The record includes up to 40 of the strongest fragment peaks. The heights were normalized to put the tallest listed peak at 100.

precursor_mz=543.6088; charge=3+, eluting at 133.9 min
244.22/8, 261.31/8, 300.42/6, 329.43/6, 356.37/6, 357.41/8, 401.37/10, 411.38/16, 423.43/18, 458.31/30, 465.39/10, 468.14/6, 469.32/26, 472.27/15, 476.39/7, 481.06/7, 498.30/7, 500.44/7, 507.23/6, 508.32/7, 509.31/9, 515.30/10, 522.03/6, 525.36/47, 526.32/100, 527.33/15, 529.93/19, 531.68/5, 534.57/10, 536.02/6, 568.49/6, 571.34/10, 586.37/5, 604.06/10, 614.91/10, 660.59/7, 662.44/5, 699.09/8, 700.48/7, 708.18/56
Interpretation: DVWGIEGPID[-18.0106]AAFTR (prob. 75%) or DVWGIEGPIDAAFT[-18.0106]R (prob. 5%) or none of these (prob. 20%)
The peaks do not settle the modification site.
Fragment assignments (top candidate): y3+ at 423.43; y6+ at 662.44; y9++ at 465.39; y10++ at 529.93; y11++ at 586.37; y12++ at 614.91; y13++ at 708.18; b3+ at 401.37; b4+ at 458.31; b5+ at 571.34; b6+ at 700.48; b11++ at 568.49; b12++ at 604.06; y4-H2O+ at 476.39

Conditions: Organism of origin: Homo sapiens. The study compares the proteome of ruptured (ulcerated) regions of human carotid atherosclerotic plaques with stable plaque tissue from the same specimens, using the PROTOMAP approach. Sample conditions: material: carotid atherosclerotic plaque tissue; clinical group: carotid atherosclerosis; method: SDS-PAGE in-gel tryptic digest, label-free LC-MS/MS; fraction: gel band 9. The digestion used trypsin. The data were collected using CID fragmentation. Expect fragment mass errors of up to 0.5 m/z.